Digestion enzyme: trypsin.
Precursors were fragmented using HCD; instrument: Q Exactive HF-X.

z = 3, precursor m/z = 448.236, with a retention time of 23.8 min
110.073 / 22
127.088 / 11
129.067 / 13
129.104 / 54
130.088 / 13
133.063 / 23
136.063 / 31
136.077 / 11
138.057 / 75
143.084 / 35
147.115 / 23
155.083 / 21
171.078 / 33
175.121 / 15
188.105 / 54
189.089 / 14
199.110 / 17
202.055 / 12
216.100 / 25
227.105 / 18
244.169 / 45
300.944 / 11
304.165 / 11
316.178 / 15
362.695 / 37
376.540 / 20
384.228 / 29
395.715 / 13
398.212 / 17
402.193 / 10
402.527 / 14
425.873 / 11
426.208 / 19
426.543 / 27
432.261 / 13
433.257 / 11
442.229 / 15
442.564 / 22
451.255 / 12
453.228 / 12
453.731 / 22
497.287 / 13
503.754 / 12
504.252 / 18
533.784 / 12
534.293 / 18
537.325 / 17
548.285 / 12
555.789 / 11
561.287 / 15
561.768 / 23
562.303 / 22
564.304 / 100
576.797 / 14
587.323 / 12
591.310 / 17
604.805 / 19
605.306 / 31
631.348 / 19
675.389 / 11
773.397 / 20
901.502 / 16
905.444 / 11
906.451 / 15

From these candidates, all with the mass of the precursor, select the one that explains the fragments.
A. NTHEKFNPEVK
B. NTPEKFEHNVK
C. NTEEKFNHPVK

Chosen: B (NTPEKFEHNVK). Looking at matched b and y ions, we get 3 for A, 6 for B and 3 for C.

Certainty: 99%
Matched peaks:
  147.12 y1+
  497.29 y4+
  901.50 y7+
  451.26 y7++
  564.30 y9++
  376.54 y9+++
  216.10 b2+
  129.10 y1-H2O+
  130.09 y1-NH3+
  555.79 y9-NH3++
  188.11 a2+
  442.23 precursor-H2O+++
  442.56 precursor-NH3+++
  110.07 imm H